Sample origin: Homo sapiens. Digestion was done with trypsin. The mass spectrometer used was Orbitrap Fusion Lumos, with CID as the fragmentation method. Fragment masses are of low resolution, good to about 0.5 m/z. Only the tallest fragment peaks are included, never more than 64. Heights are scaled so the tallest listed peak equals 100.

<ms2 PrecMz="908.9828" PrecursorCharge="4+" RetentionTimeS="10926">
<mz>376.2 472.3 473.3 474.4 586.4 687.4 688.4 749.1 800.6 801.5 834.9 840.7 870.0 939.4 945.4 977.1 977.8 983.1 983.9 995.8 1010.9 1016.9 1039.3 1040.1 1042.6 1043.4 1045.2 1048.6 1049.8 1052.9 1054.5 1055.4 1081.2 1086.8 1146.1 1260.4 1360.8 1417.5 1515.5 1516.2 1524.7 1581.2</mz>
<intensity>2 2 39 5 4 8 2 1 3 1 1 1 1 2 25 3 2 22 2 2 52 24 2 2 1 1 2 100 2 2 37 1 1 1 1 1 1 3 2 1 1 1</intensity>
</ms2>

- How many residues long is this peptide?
  Number of residues: 28.

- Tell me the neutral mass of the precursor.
  3631.902 Da, calculated as (m/z − 1.00728) × 4.

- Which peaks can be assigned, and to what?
  473.3 [y2 +PK[TMT6plex]], 586.4 [y3 +I], 687.4 [y4 +T], 800.6 [y5 +L], 1417.5 [b23++], 945.4 [b23+++], 983.1 [b24+++ +L], 1016.9 [b25+++ +T], 1054.5 [b26+++ +I], 1515.5 [b25-H2O++], 1048.6 [b26-H2O+++ or b26-NH3+++], 474.4 [y2 isotope], 801.5 [y5 isotope]

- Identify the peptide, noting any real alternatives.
  [TMT6plex]-RPHQEFGISSQGC[Carbamidomethyl]YLNGPFNSNLLTIPK[TMT6plex]
Assignment confidence: 99%

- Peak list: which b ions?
  b23, b24, b25 and b26.

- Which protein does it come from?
  cGMP-inhibited 3',5'-cyclic phosphodiesterase 3B (PDE3B, Q13370), residues 463 to 490.

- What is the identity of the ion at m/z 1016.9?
  m/z 1016.9 is labelled b25+++, which refers to the first 25 residues (RPHQEFGISSQGCYLNGPFNSNLLT), charge 3+.

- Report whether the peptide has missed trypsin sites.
  Missed sites: 0.